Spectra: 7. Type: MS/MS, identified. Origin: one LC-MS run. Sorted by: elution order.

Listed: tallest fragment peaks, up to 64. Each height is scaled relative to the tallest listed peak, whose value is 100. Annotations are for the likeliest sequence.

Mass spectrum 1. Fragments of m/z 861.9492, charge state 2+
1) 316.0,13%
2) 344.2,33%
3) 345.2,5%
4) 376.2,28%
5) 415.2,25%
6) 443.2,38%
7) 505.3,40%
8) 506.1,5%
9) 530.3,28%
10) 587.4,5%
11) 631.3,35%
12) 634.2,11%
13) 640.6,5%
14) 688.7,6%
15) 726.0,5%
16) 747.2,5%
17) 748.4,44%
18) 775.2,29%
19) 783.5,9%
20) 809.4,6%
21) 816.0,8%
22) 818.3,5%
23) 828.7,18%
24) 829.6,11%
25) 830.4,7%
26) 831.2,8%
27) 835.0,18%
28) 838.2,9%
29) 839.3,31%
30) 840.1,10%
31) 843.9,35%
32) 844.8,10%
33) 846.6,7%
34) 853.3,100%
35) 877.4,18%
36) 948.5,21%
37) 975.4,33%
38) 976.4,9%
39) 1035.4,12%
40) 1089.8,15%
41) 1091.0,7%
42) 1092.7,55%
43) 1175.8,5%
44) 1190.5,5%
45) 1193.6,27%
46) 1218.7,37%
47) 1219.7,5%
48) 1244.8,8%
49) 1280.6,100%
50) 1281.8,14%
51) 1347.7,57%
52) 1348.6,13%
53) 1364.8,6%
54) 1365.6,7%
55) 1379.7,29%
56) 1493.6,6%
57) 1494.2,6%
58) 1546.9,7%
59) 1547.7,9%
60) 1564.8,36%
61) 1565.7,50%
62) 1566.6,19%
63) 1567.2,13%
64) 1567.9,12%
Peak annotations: 376.2 -> y1, 505.3 -> y2, 748.4 -> y4, 877.4 -> y5, 948.5 -> y6, 1035.4 -> y7, 1092.7 -> y8, 1193.6 -> y9, 1280.6 -> y10, 1379.7 -> y11, 344.2 -> b1, 443.2 -> b2, 530.3 -> b3, 631.3 -> b4, 846.6 -> b7, 975.4 -> b8, 1218.7 -> b10, 1347.7 -> b11, 415.2 -> a2, 1190.5 -> a10, 853.3 -> precursor-H2O^2, 976.4 -> b8 isotope, 1219.7 -> b10 isotope, 1281.8 -> y10 isotope, 1348.6 -> b11 isotope
Hits:
1. (+229.16)-NVSTGSAENEEK(+229.16) (very high)
Mods: a TMT 6/10/11-plex tag on the N-terminus and a TMT 6/10/11-plex tag on K12; Explained intensity: 63%; Protein match: C-Jun-amino-terminal kinase-interacting protein 4 (SPAG9, O60271); Residues: 327-338; Protein's organism: Homo sapiens

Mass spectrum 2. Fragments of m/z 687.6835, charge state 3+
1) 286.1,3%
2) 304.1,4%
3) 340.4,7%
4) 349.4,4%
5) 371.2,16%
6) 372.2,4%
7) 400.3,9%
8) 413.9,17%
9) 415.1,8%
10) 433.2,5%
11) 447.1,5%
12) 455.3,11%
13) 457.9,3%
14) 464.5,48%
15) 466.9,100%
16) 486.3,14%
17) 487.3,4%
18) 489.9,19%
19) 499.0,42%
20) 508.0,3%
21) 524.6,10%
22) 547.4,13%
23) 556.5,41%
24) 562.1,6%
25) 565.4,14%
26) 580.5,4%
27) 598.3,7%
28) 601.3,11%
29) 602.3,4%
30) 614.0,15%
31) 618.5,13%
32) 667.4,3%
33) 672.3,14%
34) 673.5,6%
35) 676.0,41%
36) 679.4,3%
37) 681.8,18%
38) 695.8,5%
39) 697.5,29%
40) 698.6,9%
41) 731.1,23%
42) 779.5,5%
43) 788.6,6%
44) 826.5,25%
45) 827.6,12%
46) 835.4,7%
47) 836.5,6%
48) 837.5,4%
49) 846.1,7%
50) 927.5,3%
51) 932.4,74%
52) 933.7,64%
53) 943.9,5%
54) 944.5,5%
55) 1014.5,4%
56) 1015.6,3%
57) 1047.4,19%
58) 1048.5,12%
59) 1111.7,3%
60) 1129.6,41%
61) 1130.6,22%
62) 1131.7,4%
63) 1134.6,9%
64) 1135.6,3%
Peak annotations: 371.2 -> y3, 486.3 -> y4, 601.3 -> y5, 672.3 -> y6, 835.4 -> y7, 932.4 -> y8, 466.9 -> y8^2, 1047.4 -> y9, 524.6 -> y9^2, 1134.6 -> y10, 618.5 -> y11^2, 400.3 -> b2, 598.3 -> b4, 697.5 -> b5, 826.5 -> b6, 413.9 -> b6^2, 927.5 -> b7, 464.5 -> b7^2, 1014.5 -> b8, 1129.6 -> b9, 565.4 -> b9^2, 614.0 -> b10^2, 731.1 -> b12^2, 788.6 -> b13^2, 846.1 -> b14^2, 943.9 -> b16^2, 679.4 -> b5-H2O, 499.0 -> b8-H2O^2, 1111.7 -> b9-H2O, 556.5 -> b9-H2O^2, 779.5 -> b13-H2O^2, 681.8 -> precursor-H2O^3, 487.3 -> y4 isotope, 602.3 -> y5 isotope, 673.5 -> y6 isotope, 698.6 -> b5 isotope, 827.6 -> b6 isotope, 1015.6 -> b8 isotope, 1048.5 -> y9 isotope, 1130.6 -> b9 isotope, 1135.6 -> y10 isotope
Hits:
1. (+229.16)-VAPTVETSDPYADDPVR (very high)
Mods: a TMT 6/10/11-plex tag on the N-terminus; Explained intensity: 76%; Protein match: Sulfite oxidase, mitochondrial (SUOX, P51687); Residues: 166-182; Protein's organism: Homo sapiens

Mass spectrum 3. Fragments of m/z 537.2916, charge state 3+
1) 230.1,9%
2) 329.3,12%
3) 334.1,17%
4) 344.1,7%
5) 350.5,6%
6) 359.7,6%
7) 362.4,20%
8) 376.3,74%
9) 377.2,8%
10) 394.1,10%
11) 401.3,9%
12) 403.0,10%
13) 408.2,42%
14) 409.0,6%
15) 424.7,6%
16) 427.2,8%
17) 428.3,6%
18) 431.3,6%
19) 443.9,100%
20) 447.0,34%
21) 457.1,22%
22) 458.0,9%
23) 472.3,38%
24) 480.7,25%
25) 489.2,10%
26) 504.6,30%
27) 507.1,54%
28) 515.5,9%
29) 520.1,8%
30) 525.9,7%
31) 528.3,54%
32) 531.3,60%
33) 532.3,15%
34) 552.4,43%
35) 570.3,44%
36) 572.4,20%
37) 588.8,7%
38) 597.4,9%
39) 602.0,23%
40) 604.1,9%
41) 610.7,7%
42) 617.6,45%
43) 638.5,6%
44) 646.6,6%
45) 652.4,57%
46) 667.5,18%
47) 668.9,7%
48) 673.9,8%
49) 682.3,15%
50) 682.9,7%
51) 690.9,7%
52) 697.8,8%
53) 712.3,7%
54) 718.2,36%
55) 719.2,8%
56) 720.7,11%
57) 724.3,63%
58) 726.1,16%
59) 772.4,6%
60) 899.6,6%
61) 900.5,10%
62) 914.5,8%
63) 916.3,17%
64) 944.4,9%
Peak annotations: 376.3 -> y1, 507.1 -> y2, 667.5 -> y3, 334.1 -> y3^2, 724.3 -> y4, 447.0 -> y6^2, 329.3 -> b1, 718.2 -> b4, 408.2 -> b5^2, 443.9 -> b6^2, 472.3 -> b7^2, 552.4 -> b8^2, 617.6 -> b9^2, 489.2 -> y2-H2O, 531.3 -> precursor-H2O^3, 377.2 -> y1 isotope, 719.2 -> b4 isotope
Hits:
1. (+229.16)-VFQNPAGC(+57.02)MK(+229.16) (very high)
Mods: a TMT 6/10/11-plex tag on the N-terminus, carbamidomethylation on C8 and a TMT 6/10/11-plex tag on K10; Explained intensity: 52%; Protein match: ADP-ribosylation factor-binding protein GGA2 (GGA2, Q9UJY4); Residues: 336-345; Protein's organism: Homo sapiens

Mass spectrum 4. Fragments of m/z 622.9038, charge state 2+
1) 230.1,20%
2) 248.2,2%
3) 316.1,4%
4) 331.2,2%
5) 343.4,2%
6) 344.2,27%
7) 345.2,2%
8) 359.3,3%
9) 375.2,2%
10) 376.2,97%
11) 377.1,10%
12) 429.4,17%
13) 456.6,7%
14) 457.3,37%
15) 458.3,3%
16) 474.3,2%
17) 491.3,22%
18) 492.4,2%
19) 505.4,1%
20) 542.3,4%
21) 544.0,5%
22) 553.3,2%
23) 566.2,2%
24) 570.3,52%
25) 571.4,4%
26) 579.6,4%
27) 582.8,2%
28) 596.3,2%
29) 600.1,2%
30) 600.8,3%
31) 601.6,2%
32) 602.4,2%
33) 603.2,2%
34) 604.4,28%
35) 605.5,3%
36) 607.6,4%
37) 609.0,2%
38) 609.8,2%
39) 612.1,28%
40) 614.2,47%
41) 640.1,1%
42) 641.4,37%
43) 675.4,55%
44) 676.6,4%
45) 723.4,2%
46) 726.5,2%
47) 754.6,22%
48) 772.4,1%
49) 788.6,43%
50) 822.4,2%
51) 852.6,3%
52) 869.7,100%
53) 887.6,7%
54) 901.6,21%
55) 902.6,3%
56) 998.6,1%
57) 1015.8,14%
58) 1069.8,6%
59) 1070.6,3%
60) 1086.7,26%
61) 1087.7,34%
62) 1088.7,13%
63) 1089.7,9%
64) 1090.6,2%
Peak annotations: 376.2 -> y1, 491.3 -> y2, 604.4 -> y3, 675.4 -> y4, 788.6 -> y5, 901.6 -> y6, 344.2 -> b1, 457.3 -> b2, 570.3 -> b3, 641.4 -> b4, 754.6 -> b5, 869.7 -> b6, 359.3 -> y1-NH3, 852.6 -> b6-NH3, 316.1 -> a1, 429.4 -> a2, 542.3 -> a3, 614.2 -> precursor-H2O^2, 377.1 -> y1 isotope, 458.3 -> b2 isotope, 492.4 -> y2 isotope, 571.4 -> b3 isotope, 605.5 -> y3 isotope, 676.6 -> y4 isotope, 902.6 -> y6 isotope
Hits:
1. (+229.16)-NLLALDK(+229.16) (high)
Mods: a TMT 6/10/11-plex tag on the N-terminus and a TMT 6/10/11-plex tag on K7; Explained intensity: 74%; Protein match: Myoferlin (MYOF, Q9NZM1); Residues: 1150-1156; Protein's organism: Homo sapiens

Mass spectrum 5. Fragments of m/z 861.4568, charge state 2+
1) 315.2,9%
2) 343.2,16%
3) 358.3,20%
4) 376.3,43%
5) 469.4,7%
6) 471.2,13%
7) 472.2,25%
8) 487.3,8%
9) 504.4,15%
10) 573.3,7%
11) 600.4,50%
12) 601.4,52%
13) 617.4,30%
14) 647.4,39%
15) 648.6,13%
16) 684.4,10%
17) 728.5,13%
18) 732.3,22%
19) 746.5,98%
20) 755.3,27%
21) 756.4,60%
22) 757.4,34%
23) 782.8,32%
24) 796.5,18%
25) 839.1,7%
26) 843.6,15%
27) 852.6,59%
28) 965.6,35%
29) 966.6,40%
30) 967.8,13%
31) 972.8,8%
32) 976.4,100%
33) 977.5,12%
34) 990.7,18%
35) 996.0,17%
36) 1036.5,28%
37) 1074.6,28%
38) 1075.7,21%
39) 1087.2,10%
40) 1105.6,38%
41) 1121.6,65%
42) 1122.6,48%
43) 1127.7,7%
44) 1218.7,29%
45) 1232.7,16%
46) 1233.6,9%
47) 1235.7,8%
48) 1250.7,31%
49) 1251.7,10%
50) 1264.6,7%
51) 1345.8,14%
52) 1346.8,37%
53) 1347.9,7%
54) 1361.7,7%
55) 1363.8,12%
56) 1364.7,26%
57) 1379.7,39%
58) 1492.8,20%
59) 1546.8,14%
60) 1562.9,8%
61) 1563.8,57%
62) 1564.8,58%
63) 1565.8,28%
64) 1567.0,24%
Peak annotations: 376.3 -> y1, 504.4 -> y2, 617.4 -> y3, 746.5 -> y4, 990.7 -> y6, 1121.6 -> y7, 1250.7 -> y8, 1379.7 -> y9, 343.2 -> b1, 472.2 -> b2, 601.4 -> b3, 732.3 -> b4, 976.4 -> b6, 1105.6 -> b7, 1218.7 -> b8, 1346.8 -> b9, 358.3 -> y1-H2O, 728.5 -> y4-H2O, 1232.7 -> y8-H2O, 1361.7 -> y9-H2O, 315.2 -> a1, 573.3 -> a3, 843.6 -> y5-H2O or b5-H2O, 852.6 -> precursor-H2O^2, 977.5 -> b6 isotope, 1122.6 -> y7 isotope, 1251.7 -> y8 isotope, 1347.9 -> b9 isotope
Hits:
1. (+229.16)-IEEMEDELQK(+229.16) (very high)
Mods: a TMT 6/10/11-plex tag on the N-terminus and a TMT 6/10/11-plex tag on K10; Explained intensity: 52%; Protein match: Transport and Golgi organization protein 1 homolog (MIA3, Q5JRA6); Residues: 1573-1582; Protein's organism: Homo sapiens

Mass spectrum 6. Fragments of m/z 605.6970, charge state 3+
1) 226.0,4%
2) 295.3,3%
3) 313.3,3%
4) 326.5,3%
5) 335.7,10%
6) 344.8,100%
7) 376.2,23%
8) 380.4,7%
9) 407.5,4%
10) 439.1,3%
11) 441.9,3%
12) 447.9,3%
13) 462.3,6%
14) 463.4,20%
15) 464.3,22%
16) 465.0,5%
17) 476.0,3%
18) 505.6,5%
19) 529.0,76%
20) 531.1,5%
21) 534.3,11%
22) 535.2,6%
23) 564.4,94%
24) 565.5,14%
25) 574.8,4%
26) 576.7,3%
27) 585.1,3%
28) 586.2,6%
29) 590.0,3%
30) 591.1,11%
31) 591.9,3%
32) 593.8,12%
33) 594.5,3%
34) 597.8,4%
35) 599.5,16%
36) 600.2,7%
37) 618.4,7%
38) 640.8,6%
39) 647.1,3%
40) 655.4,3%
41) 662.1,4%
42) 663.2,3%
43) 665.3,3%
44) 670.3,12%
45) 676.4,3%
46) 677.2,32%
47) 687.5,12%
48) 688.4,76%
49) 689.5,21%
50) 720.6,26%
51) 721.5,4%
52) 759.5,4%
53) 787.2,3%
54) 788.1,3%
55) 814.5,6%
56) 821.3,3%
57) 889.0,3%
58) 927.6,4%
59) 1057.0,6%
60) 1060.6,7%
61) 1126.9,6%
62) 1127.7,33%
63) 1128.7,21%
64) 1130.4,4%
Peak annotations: 376.2 -> y1, 463.4 -> y2, 534.3 -> y3, 688.4 -> y5, 344.8 -> y5^2, 759.5 -> y6, 380.4 -> y6^2, 599.5 -> y10^2, 618.4 -> b3, 814.5 -> b5, 927.6 -> b6, 464.3 -> b6^2, 529.0 -> b7^2, 1127.7 -> b8, 564.4 -> b8^2, 677.2 -> b11^2, 720.6 -> b12^2, 670.3 -> y5-H2O, 462.3 -> a2, 687.5 -> a4, 591.1 -> y4 or y10-NH3^2, 689.5 -> y5 isotope, 1128.7 -> b8 isotope
Hits:
1. (+229.16)-IFQPVIEAPGASK(+229.16) (very high)
Mods: a TMT 6/10/11-plex tag on the N-terminus and a TMT 6/10/11-plex tag on K13; Explained intensity: 78%; Protein match: Death-inducer obliterator 1 (DIDO1, Q9BTC0); Residues: 384-396; Protein's organism: Homo sapiens

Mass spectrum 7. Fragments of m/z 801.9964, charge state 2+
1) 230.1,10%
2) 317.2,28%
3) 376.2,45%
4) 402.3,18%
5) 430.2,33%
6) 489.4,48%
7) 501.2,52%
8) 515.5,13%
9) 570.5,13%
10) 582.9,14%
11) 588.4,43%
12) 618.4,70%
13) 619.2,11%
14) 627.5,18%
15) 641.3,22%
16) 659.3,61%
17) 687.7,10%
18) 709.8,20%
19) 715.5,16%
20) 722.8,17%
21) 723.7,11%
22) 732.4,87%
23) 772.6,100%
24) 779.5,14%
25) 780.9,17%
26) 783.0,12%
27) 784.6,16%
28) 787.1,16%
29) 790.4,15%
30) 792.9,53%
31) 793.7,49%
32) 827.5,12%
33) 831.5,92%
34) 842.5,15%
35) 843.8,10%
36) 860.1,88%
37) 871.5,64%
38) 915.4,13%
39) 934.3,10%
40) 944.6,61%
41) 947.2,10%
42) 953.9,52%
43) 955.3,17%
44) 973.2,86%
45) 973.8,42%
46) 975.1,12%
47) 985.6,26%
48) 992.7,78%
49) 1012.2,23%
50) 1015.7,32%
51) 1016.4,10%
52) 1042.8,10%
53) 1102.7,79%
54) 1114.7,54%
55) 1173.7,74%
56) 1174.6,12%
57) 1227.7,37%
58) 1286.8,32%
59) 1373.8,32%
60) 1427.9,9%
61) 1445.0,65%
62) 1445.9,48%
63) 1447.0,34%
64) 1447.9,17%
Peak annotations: 376.2 -> y1, 489.4 -> y2, 618.4 -> y3, 732.4 -> y4, 831.5 -> y5, 944.6 -> y6, 1015.7 -> y7, 1102.7 -> y8, 1173.7 -> y9, 1286.8 -> y10, 317.2 -> b1, 430.2 -> b2, 501.2 -> b3, 588.4 -> b4, 659.3 -> b5, 772.6 -> b6, 871.5 -> b7, 985.6 -> b8, 1114.7 -> b9, 1227.7 -> b10, 715.5 -> y4-NH3, 641.3 -> b5-H2O, 402.3 -> a2, 792.9 -> precursor-H2O^2, 1174.6 -> y9 isotope
Hits:
1. (+229.16)-SIASAIVNELK(+229.16) (very high)
Mods: a TMT 6/10/11-plex tag on the N-terminus and a TMT 6/10/11-plex tag on K11; Explained intensity: 56%; Protein match: Dual E2 ubiquitin-conjugating enzyme/E3 ubiquitin-protein ligase BIRC6 (BIRC6, Q9NR09); Residues: 230-240; Protein's organism: Homo sapiens

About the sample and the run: In terms of species, the sample is from Homo sapiens. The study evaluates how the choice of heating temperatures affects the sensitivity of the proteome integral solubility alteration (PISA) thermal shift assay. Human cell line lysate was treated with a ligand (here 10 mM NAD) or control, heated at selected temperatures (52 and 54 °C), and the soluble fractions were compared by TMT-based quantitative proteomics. Sample conditions: material: cell line lysate. Digestion of the proteins employed trypsin. MS/MS on Orbitrap Fusion, fragmentation by CID. Fragment masses are of low resolution, good to about 0.5 m/z.